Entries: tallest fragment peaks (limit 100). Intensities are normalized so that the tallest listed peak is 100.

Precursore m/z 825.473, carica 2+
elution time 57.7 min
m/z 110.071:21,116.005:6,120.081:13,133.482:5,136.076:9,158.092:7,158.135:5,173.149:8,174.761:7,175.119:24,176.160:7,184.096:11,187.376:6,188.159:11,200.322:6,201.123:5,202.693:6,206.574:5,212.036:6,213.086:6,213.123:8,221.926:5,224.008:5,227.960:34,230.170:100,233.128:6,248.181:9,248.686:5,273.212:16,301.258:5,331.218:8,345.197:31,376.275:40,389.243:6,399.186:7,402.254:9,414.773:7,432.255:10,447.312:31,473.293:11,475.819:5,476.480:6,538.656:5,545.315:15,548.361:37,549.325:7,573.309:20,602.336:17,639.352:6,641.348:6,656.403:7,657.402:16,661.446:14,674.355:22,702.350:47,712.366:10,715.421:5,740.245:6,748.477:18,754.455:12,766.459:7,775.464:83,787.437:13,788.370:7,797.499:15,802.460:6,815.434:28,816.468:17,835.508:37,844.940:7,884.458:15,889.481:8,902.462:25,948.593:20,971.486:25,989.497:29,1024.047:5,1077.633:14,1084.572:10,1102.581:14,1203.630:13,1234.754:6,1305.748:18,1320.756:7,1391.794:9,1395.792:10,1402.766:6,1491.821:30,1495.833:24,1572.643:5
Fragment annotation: 201.123 -> int LS; 230.170 -> intact tag; 345.197 -> b1; 376.275 -> y1; 447.312 -> y2; 545.315 -> a2; 548.361 -> y3; 573.309 -> b2; 661.446 -> y4; 674.355 -> a3; 702.350 -> b3; 748.477 -> y5; 787.437 -> a4; 815.434 -> b4; 816.468 -> prec-H2O^2+; 835.508 -> y6; 884.458 -> b5-H2O; 902.462 -> b5; 948.593 -> y7; 971.486 -> b6-H2O; 989.497 -> b6; 1077.633 -> y8; 1084.572 -> b7-H2O; 1102.581 -> b7; 1203.630 -> b8; 1305.748 -> y9
Putative peptide: [TMT6plex]-DK[Succinyl]ELSSITAK[TMT6plex]
Reliability: highly likely, 90%
Other possibilities: none
Modified residues: a TMT 6/10/11-plex tag on the N-terminus, succinylation on K2 and a TMT 6/10/11-plex tag on K10
Calculated mass: 1648.9289 Da
Backbone bonds with an ion: 9 of 9
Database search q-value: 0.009

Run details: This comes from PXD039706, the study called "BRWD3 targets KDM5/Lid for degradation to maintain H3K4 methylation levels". The biological source of the sample is Drosophila melanogaster. Recorded for this sample: material: embryos; time: 18-24 h after egg laying; extract: anti-HA immunoprecipitation; mixed conditions: BRWD3-HA IP and Oregon-R control IP, 3 replicates each. The proteins underwent trypsin digestion. How were the spectra acquired? On Orbitrap Fusion, using HCD.